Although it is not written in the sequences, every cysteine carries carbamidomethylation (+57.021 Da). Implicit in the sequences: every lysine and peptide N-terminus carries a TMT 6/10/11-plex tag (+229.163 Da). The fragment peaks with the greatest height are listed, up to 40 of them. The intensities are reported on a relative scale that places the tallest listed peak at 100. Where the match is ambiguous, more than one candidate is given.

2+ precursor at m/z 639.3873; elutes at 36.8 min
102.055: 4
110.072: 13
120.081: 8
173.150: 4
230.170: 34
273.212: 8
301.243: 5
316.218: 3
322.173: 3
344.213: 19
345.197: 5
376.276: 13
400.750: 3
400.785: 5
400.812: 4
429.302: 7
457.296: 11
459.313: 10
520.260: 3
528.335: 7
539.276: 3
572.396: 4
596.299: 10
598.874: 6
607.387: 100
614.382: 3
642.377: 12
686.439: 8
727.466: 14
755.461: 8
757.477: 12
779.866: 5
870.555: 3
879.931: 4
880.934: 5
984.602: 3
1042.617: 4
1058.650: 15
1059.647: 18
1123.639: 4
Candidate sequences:
1) NIANIM[Oxidation]K [confident]
Explained intensity: 65%
Bond coverage: 6 of 6
Neutral mass: 1276.760 Da
Order taken from the database: none
Ion assignments: 230.170 (cleaved tag); 316.218 (a1); 344.213 (b1); 376.276 (y1); 429.302 (a2); 457.296 (b2); 459.313 (y2-CH4SO); 528.335 (b3); 572.396 (y3-CH4SO); 607.387 (precursor-CH4SO²⁺); 614.382 (a4); 642.377 (b4); 686.439 (y4-CH4SO); 727.466 (a5); 755.461 (b5); 757.477 (y5-CH4SO); 870.555 (y6-CH4SO)

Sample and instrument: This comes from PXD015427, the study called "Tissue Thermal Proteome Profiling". The sample material stems from Rattus norvegicus. The peptides result from digestion with trypsin. Spectra from Q Exactive, fragmentation method HCD.